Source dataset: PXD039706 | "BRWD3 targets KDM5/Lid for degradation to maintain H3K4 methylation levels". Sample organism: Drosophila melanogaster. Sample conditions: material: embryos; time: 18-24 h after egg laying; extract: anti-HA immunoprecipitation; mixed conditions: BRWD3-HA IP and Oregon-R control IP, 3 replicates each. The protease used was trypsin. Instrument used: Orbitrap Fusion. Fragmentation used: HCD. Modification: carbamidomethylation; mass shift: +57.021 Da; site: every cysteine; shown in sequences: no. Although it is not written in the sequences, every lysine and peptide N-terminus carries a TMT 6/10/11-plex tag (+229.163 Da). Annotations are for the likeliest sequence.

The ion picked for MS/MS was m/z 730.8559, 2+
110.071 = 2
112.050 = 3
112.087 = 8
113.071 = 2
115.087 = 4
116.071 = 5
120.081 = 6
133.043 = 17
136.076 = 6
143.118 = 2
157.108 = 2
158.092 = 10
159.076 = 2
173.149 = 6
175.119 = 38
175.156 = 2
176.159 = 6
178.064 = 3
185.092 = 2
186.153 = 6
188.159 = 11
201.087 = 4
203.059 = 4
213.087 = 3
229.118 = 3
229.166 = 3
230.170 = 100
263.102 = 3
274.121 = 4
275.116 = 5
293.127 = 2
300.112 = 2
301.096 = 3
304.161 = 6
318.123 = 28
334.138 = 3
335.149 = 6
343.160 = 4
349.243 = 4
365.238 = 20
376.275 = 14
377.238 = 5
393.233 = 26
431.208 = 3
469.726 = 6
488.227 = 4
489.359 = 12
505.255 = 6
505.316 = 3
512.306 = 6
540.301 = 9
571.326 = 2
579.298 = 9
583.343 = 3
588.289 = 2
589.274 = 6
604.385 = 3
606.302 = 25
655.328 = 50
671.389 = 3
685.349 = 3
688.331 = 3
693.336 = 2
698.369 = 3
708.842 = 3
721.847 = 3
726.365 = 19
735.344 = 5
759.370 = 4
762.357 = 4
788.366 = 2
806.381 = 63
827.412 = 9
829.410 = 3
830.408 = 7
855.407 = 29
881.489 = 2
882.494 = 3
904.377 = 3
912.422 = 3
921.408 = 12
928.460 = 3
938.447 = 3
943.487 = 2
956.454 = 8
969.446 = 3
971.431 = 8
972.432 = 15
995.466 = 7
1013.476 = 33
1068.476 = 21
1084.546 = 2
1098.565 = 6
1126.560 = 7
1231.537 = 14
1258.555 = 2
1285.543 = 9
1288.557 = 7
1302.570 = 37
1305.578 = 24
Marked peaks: y1 +R = 175.119, y2 +C = 335.149, y4 +GL = 505.255, y5 +T = 606.302, y6 +E = 735.344, y7 +A = 806.381, y8 +D = 921.408, y9 +F = 1068.476, b1 +Y = 393.233, b2 +F = 540.301, b3 +D = 655.328, b4 +A = 726.365, b5 +E = 855.407, b6 +T = 956.454, b7 +G = 1013.476, b8 +L = 1126.560, y1-18 = 157.108, y1-17 = 158.092, y2-17 = 318.123, y3-17 = 431.208, y4-17 = 488.227, y5-18 = 588.289, y5-17 = 589.274, y7-18 = 788.366, y8-17 = 904.377, b6-18 = 938.447, b7-18 = 995.466, a1 = 365.238, a2 = 512.306, a4 = 698.369, a5 = 827.412, a6 = 928.460, a8 = 1098.565, p-18^2+ = 721.847, int. TG = 159.076, int. AE = 201.087, int. FD = 263.102, int. LC = 274.121, int. FDA = 334.138, Imm-R-17 = 112.087, Imm-F = 120.081, Imm-C(cam) = 133.043, Imm-Y = 136.076, cleaved tag = 230.170
Putative peptide: YFDAETGLCR, probability 99%
Calculated monoisotopic mass: 1459.6969 Da
Precursor mass error: +0.3 ppm
Explained intensity: 67%
Cleavages seen: 9 of 9
Species: Drosophila melanogaster
Observed mass: 1459.697 Da
Stretches of unproven order: none